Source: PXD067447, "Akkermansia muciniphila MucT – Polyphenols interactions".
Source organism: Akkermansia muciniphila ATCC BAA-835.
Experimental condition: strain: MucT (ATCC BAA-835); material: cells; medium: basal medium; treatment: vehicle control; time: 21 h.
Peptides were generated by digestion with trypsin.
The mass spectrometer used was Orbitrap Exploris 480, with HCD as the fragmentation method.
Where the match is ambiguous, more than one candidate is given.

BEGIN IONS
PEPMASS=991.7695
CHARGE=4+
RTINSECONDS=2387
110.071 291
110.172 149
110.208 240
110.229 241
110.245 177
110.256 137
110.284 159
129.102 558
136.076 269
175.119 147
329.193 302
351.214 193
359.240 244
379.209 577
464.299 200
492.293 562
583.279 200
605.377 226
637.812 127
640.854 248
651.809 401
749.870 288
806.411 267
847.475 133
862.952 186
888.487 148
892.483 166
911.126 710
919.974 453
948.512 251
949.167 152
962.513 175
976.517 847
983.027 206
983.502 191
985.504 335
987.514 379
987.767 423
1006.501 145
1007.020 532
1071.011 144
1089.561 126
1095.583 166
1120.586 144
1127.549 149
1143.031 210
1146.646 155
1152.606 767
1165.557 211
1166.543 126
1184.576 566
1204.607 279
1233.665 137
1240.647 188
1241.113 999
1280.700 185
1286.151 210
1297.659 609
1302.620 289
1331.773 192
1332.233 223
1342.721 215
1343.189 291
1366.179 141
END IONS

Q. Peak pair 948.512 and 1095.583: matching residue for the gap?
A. gap=147.071; residue=phenylalanine (F); residue mass=147.068

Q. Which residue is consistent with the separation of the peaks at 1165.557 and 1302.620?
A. Difference 137.063, in line with histidine (H) (residue mass 137.059).

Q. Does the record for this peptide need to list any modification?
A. No.

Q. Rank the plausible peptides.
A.
1. LMQQHGQRADHPVLLNIPETEYLKGFTYELLPGR - 99%

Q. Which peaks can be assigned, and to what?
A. 175.119 -> y1; 329.193 -> y3; 847.475 -> y7; 948.512 -> y8; 1095.583 -> y9; 1152.606 -> y10; 1280.700 -> y11; 640.854 -> y11(2+); 1007.020 -> y17(2+); 1120.586 -> y19(2+); 1233.665 -> y21(2+); 1240.647 -> y32(3+); 1165.557 -> b10; 583.279 -> b10(2+); 1302.620 -> b11; 651.809 -> b11(2+); 749.870 -> b13(2+); 806.411 -> b14(2+); 862.952 -> b15(2+); 919.974 -> b16(2+); 976.517 -> b17(2+); 1089.561 -> b19(2+); 1204.607 -> b21(2+); 1286.151 -> b22(2+); 987.514 -> parent-17(4+); 110.071 -> Imm-H; 136.076 -> Imm-Y; 987.767 -> parent-17(4+) isotope